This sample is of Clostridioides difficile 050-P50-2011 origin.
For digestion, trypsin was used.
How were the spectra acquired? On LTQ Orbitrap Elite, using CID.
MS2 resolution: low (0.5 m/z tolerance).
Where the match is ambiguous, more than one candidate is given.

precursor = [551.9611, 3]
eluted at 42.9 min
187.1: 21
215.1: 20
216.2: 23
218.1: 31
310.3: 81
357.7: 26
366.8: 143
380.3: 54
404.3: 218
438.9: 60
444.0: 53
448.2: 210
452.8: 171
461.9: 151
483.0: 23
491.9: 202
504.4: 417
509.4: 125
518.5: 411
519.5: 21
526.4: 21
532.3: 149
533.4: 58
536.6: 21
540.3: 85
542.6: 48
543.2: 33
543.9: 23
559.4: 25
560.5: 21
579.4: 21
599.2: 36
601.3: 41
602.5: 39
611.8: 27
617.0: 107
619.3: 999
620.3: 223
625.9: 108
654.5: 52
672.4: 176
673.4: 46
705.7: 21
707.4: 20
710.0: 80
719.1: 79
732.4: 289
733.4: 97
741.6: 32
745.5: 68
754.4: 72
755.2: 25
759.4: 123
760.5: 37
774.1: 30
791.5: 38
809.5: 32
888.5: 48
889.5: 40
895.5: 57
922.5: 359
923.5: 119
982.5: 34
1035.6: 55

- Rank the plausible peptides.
  SKIETISYISQGEAK [almost certain]

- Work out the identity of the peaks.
  b2: 216.2
y2: 218.1
y6^2: 310.3
y7^2: 366.8
b7^2: 380.3
y4: 404.3
y8^2: 448.2
b8-H2O^2: 452.8
b8^2: 461.9
y9^2: 491.9
b9-H2O^2: 509.4
b9^2: 518.5
y5: 532.3
y5 M+1: 533.4
b5: 559.4
y6-H2O: 601.3
b11-H2O^2: 617.0
y6: 619.3
y6 M+1: 620.3
b11^2: 625.9
b6: 672.4
b6 M+1: 673.4
b13^2: 719.1
y7: 732.4
y7 M+1: 733.4
b14^2: 754.4
b7: 759.4
b7 M+1: 760.5
y8: 895.5
b8: 922.5
b8 M+1: 923.5
y9: 982.5
b9: 1035.6

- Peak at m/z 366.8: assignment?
  m/z 366.8 is y7^2: the last 7 residues (ISQGEAK), charge 2+.

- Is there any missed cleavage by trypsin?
  Missed cleavages: 1; C-terminal to K2.

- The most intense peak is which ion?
  That's y6 at m/z 619.3, in other words the last 6 residues (SQGEAK), charge 1+.